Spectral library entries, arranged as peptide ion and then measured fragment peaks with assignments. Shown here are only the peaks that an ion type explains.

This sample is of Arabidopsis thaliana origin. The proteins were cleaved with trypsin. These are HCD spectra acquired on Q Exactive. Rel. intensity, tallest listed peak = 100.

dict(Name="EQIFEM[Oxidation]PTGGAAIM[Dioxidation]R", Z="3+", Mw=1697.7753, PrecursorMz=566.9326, mass=np.array([120.081,129.066,171.113,175.119,181.097,199.108,216.097,233.164,240.098,241.080,245.095,249.124,258.108,259.074,261.160,277.085,277.119,338.150,353.180,371.191,390.202,406.144,424.153,444.223,451.231,453.230,500.250,501.241,517.743,522.272,537.237,593.308,647.298,650.327,707.349,790.383,808.390,887.442,905.448]), i=np.array([55,29,26,12,6,12,17,10,44,5,6,7,22,7,10,16,25,9,23,6,11,9,30,7,13,23,7,11,9,19,9,12,9,25,100,9,23,39,60]), ann=["immonium F","internal GA","internal PT-CO","y1","internal PT-H2O","internal PT","internal TGG","internal IF-CO","b2-H2O","b2-NH3","internal M[Oxidation]P","internal FE-CO","b2","internal EM[Oxidation]-H2O","internal IF","internal EM[Oxidation]","internal FE","y2","b3-H2O","b3","internal IFE","internal FEM[Oxidation]-H2O","internal FEM[Oxidation]","y9-H2O(2+)","y3","y9(2+)","b4-H2O","b4-NH3","y10-H2O(2+)","y4","internal IFEM[Oxidation]","y5","b5","y6","y7","y8-H2O","y8","y9-H2O","y9"])
Probability: 90%